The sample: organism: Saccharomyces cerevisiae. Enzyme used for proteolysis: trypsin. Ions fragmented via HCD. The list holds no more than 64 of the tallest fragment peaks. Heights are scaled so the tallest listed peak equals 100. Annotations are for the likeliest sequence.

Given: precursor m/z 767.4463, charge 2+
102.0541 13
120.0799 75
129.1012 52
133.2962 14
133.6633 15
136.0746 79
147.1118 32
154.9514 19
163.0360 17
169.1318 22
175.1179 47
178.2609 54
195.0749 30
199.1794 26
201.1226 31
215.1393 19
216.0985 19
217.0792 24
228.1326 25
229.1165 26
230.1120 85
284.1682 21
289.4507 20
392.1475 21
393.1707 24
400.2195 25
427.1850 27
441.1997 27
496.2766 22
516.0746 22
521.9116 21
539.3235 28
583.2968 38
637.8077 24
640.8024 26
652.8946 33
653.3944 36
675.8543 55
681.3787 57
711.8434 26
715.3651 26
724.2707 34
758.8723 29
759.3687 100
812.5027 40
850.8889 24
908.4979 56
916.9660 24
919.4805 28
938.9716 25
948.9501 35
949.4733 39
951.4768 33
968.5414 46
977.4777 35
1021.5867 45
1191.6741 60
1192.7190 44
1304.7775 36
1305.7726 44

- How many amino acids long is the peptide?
  Number of residues: 13.

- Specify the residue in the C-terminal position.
  That is arginine (R).

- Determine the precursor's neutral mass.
  Multiplying (m/z − 1.00728) by 2 gives a neutral mass of 1532.878 Da.

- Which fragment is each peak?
  y1 +R: 175.1179
y5: 681.3787
y7 +NL: 908.4979
y8 +L: 1021.5867
y10 +GL: 1191.6741
y11 +L: 1304.7775
y11++: 652.8946
b2 +TQ: 230.1120
b4 +LG: 400.2195
b5-NH3: 496.2766
y11++ isotope: 653.3944
y11 isotope: 1305.7726

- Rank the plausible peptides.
  1. TQLGLLNLHLQQR | firm

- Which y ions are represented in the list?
  y1, y5, y7, y8, y10 and y11.